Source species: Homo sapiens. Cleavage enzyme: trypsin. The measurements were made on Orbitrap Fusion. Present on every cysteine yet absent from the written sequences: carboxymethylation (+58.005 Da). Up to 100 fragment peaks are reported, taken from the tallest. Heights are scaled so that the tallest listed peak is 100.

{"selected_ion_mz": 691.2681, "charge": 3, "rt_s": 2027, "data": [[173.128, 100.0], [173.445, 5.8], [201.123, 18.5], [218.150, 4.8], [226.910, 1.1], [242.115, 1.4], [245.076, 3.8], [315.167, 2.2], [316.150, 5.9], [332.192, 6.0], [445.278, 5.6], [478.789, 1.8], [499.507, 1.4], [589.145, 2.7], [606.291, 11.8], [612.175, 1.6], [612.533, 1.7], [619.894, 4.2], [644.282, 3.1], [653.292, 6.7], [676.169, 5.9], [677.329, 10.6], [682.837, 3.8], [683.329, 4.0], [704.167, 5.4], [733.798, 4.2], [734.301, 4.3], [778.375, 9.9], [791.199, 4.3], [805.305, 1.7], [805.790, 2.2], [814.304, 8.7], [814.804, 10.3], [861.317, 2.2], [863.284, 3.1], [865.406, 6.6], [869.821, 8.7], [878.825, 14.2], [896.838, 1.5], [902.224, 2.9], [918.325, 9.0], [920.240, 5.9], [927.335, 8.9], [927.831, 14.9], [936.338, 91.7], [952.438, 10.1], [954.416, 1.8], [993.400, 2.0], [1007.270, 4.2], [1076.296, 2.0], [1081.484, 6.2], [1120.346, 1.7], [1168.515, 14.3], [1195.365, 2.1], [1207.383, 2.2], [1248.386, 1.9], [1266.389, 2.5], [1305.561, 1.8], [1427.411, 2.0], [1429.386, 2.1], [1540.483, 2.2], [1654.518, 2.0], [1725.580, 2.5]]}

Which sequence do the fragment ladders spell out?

For precursor m/z 691.2681 and charge 3+: neutral mass 2070.782 Da.

y-ion ladder, read starting at the C-terminus, from H2O plus a proton (19.018):
y2 218.150: +199.132 = tentatively A + K, order unknown
y3 332.192: +114.042 = N
y4 445.278: +113.086 = L/I
y5 606.291: +161.013 = C(+58.01)
y6 677.329: +71.038 = A
y7 778.375: +101.046 = T
y8 865.406: +87.031 = S
y9 952.438: +87.032 = S
y10 1081.484: +129.046 = E
y11 1168.515: +87.031 = S
y12 1305.561: +137.046 = H
MH+ minus the last y ion: 766.23 = residues left unassigned

The b-ion series, read from the N-terminus, with a start of 1.007 (one proton):
b2 201.123: +200.116 = tentatively L/I + S, or T + V, order unknown
b3 316.150: +115.027 = D
b? 1120.346: +804.196 = residues left unassigned
b? 1207.383: +87.037 = S

Between the cleavages of b 316.150 and y 1305.561, by the precursor mass: 451.09 = residues left unassigned

Putting the steps together: [200.116]D[451.09]HSESSTACLN[199.132]. This is not a full sequence. Any L could be I.

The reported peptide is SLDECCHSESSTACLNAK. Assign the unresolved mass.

200.116 Da is SL, whose residues add up to 200.116.
451.09 Da is EC(+58.01)C(+58.01), whose residues add up to 451.072.
199.132 Da is AK, whose residues add up to 199.132.
The peptide's calculated mass is 2070.782 Da.

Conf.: 99%
Fragment matches:
y2+	218.15
y3+	332.19
y4+	445.28
y5+	606.29
y6+	677.33
y7+	778.38
y8+	865.41
y9+	952.44
y10+	1081.48
y11+	1168.52
y12+	1305.56
y12++	653.29
y13++	733.80
y14++	814.30
y15++	878.83
y16++	936.34
b2+	201.12
b3+	316.15
b9+	1120.35
b10+	1207.38
b16++	927.83
y3-NH3+	315.17
y12-H2O++	644.28
y14-H2O++	805.31
y14-NH3++	805.79
y15-H2O++	869.82
y16-H2O++	927.34
a2+	173.13
internal DE	245.08
y13++ isotope	734.30
y14++ isotope	814.80